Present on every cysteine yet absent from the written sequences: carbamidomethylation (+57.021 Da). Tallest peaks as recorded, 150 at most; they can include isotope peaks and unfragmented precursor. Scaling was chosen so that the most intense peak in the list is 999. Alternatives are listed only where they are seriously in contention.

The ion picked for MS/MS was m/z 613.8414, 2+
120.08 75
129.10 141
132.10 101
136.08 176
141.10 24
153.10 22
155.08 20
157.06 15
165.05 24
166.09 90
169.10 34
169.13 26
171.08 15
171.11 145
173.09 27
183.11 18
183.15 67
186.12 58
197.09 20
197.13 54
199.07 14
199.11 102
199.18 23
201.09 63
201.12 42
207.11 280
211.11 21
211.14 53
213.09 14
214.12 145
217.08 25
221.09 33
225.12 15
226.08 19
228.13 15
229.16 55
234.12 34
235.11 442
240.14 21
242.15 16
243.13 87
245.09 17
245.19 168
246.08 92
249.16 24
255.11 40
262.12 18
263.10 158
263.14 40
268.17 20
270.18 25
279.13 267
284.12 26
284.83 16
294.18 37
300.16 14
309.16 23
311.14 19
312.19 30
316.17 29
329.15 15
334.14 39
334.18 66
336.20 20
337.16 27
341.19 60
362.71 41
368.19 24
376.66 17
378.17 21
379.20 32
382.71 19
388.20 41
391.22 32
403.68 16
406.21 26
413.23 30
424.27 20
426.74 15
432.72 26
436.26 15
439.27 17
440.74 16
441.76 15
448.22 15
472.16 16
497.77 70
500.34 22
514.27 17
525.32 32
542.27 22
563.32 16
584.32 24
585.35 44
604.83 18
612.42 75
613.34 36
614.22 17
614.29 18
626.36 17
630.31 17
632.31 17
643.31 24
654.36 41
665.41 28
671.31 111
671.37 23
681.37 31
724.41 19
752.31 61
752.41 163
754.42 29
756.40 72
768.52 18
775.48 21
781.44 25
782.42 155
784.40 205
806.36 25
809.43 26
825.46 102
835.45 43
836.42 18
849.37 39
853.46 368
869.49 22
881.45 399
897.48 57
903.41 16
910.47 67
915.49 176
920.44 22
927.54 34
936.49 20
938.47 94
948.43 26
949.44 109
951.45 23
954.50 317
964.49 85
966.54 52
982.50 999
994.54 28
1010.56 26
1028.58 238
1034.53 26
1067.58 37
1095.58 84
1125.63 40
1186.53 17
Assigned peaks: 132.10: y1 +L; 245.19: y2 +L; 915.49: y8; 1028.58: y9 +L; 1125.63: y10 +P; 563.32: y10++; 199.11: b2 +TP; 312.19: b3 +L; 525.32: b5 +GR; 654.36: b6 +E; 782.42: b7 +Q; 853.46: b8 +A; 982.50: b9 +E; 1095.58: b10 +L; 897.48: y8-H2O; 1010.56: y9-H2O; 294.18: b3-H2O; 382.71: b7-H2O++; 835.45: b8-H2O; 836.42: b8-NH3; 964.49: b9-H2O; 171.11: a2; 626.36: a6; 754.42: a7; 825.46: a8; 954.50: a9; 1067.58: a10; 268.17: int PLG; 311.14: int EQA-H2O; 329.15: int EQA; 424.27: int PLGR; 681.37: int PLGREQ
Best hit: TPLGREQAELL
Est. probability: 0.99
PTMs: none
Monoisotopic mass: 1225.6667 Da
Matched intensity: 38%
Bonds covered: 9 of 10
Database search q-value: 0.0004
Source protein: Serine/threonine-protein phosphatase Pgam5, mitochondrial (pgam-5, Q09422)
Protein positions: 115-125
Organism: Caenorhabditis elegans

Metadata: The biological material was derived from Caenorhabditis elegans. The sample: strain: syp-4::ha(ie29); gfp::cosa-1(meIs8); genotype: HA-tagged SYP-4, GFP-tagged COSA-1; material: meiotic nuclei from germline; time: young adult (48 hours after L1); medium: peptone-enriched nematode growth medium with E. coli OP50; treatment: bait: anti-HA antibody (SYP-4::HA); extract: anti-HA immunoprecipitation, in-gel digestion. Proteolysis was carried out with chymotrypsin.